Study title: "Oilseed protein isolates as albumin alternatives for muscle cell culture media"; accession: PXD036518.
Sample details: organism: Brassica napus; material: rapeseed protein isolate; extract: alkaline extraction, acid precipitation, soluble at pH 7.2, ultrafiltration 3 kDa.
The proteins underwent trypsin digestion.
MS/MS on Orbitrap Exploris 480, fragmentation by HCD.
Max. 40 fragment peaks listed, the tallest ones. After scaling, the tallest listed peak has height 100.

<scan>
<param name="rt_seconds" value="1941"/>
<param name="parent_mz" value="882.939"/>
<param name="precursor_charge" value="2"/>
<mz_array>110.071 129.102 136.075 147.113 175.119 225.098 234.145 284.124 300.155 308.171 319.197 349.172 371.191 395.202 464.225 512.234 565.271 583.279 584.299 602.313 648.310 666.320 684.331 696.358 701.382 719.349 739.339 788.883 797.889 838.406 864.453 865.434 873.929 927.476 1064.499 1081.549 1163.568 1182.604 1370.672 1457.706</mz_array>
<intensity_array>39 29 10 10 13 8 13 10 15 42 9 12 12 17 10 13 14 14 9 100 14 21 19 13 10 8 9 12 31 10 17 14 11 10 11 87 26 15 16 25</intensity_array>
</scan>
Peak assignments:
mz,ion
110.071,imm H
129.102,y1-H2O
147.113,y1
225.098,HS internal
284.124,GPE internal
300.155,TTP internal
308.171,b3
319.197,y3
395.202,b4
464.225,b5-H2O
565.271,b6-H2O
583.279,b6
584.299,y6-H2O
602.313,y6
666.320,b7-H2O
684.331,b7
701.382,y7
788.883,y16-H2O++
797.889,y16++
838.406,b9
873.929,prec-H2O++
927.476,y9
1064.499,b11
1081.549,y11
1163.568,b12
1182.604,y12
1370.672,y14
1457.706,y15
Assignment: AVHSSTTPGPEVPGEATK 99%
Modified residues: none
Calculated mass: 1763.8690 Da
Measured neutral mass: 1763.863 Da
Residues the ladder does not order: A1-V2, S5-T6, P8-G9, P10-E11, P13-E15, A16-T17